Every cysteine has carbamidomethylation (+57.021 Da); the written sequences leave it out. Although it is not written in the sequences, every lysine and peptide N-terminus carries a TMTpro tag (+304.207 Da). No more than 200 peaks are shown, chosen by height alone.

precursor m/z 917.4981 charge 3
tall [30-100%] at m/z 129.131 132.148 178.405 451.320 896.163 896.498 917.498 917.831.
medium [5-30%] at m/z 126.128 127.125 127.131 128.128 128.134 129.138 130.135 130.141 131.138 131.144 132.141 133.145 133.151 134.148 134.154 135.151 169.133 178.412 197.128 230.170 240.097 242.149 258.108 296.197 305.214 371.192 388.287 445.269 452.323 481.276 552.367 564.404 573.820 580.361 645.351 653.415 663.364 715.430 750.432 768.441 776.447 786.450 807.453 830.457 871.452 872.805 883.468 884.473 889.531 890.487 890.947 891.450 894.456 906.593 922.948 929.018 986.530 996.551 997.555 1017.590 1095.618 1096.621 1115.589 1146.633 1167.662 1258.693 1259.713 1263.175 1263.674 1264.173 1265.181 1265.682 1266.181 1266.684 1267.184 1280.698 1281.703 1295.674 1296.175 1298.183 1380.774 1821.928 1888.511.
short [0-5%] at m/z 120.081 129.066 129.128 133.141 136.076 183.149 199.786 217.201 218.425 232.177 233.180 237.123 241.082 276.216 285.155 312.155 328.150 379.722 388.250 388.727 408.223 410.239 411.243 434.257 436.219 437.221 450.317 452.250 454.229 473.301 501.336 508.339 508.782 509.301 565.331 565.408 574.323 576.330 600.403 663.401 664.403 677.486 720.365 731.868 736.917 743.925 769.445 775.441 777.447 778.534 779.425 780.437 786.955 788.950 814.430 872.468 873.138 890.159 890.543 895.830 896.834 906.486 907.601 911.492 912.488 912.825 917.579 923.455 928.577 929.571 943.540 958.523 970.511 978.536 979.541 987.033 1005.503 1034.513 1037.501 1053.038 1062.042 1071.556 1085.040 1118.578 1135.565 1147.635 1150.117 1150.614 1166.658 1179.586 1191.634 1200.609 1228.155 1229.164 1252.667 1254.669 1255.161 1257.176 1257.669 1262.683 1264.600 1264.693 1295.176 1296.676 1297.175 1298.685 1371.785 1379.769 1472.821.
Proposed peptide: M[Oxidation]LVDDIGDVTITNDGATILK and a sodium ion in place of a proton (+21.982 Da), position not fixed by the fragments
ID confidence: 0.40
Observed mass: 2749.472 Da
Fragment ions: 451.320 y1, 564.404 y2, 677.486 y3, 778.534 y4, 906.593 y6, 1258.693 y9, 1371.785 y10, 1472.821 y11, 736.917 y11(2+), 786.450 y12(2+), 872.468 y14(2+), 929.018 y15(2+), 986.530 y16(2+), 1150.117 y19(2+), 452.250 b1, 565.331 b2, 664.403 b3, 779.425 b4, 894.456 b5, 1179.586 b8, 501.336 b2-CH4SO, 600.403 b3-CH4SO, 715.430 b4-CH4SO, 830.457 b5-CH4SO, 943.540 b6-CH4SO, 1115.589 b8-CH4SO, 896.163 p-CH4SO(3+), 911.492 p-H2O(3+), 917.498 p(3+), 305.214 tag ion, 126.128 reporter, 127.125 reporter, 127.131 reporter, 128.128 reporter, 128.134 reporter, 129.128 reporter, 129.131 reporter, 129.138 reporter, 130.135 reporter, 130.141 reporter, 131.138 reporter, 131.144 reporter, 132.141 reporter, 132.148 reporter, 133.141 reporter, 133.145 reporter, 133.151 reporter, 134.148 reporter, 134.154 reporter, 135.151 reporter, 452.323 y1 M+1, 565.408 y2 M+1, 786.955 y12(2+) M+1, 896.498 p-CH4SO(3+) M+1, 896.834 p-CH4SO(3+) M+2, 907.601 y6 M+1, 917.831 p(3+) M+1, 987.033 y16(2+) M+1, 1150.614 y19(2+) M+1

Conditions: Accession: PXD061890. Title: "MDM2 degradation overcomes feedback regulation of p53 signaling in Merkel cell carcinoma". The sample material stems from Homo sapiens. Proteins were subjected to digestion with trypsin. Setup: Orbitrap Fusion Lumos, HCD.